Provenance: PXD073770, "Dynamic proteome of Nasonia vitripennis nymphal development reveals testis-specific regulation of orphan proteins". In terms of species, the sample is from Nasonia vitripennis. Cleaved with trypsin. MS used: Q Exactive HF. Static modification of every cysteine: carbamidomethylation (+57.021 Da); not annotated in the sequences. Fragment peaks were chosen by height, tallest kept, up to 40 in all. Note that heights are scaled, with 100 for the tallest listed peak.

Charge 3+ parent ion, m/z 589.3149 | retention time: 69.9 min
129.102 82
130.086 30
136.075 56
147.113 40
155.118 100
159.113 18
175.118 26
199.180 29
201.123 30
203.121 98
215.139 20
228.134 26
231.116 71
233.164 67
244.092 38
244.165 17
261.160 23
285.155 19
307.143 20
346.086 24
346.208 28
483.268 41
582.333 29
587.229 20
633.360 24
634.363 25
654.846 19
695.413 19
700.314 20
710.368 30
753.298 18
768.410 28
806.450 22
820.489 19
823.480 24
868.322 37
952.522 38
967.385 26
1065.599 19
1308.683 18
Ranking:
- VMVQDQLEQLVHGAAK	99%
PTMs: none; Precursor mass error: +2.0 ppm; Explained intensity: 55%; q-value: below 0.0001; Measured neutral mass: 1764.923 Da
Peak identities: 129.102 = y(1)-H2O; 130.086 = y(1)-NH3; 147.113 = y(1); 201.123 = y(2)-NH3; 203.121 = a(2); 228.134 = int(VQ); 231.116 = b(2); 244.092 = int(QD); 346.208 = y(4); 483.268 = y(5); 582.333 = y(6); 654.846 = y(12)++; 695.413 = y(7); 710.368 = y(13)-NH3++; 768.410 = y(14)++; 806.450 = y(8)-NH3; 823.480 = y(8); 952.522 = y(9); 1065.599 = y(10); 1308.683 = y(12)